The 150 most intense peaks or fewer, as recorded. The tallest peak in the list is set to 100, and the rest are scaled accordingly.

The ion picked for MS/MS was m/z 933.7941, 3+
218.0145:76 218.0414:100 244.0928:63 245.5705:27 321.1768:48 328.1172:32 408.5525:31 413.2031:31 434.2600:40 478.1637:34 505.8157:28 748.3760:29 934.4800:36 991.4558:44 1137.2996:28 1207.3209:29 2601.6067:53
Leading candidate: QDTISNSLEEHVTQILNEQADISSK
P(correct): 0.60
Also possible: n/a
Precursor neutral mass: 2798.360 Da
Peak assignments:
321.1768 → y3
434.2600 → y4
748.3760 → y7
991.4558 → y9
244.0928 → b2
328.1172 → b3-NH3

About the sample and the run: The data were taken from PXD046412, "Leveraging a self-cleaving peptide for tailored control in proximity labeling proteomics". The origin of the sample is Homo sapiens. Experimental condition: material: cells; extract: streptavidin pull-down of biotinylated proteins. The proteins underwent trypsin digestion. The instrument in this experiment was Q Exactive HF. Processing: isotope clusters collapsed and converted to charge 1; other peaks left as measured.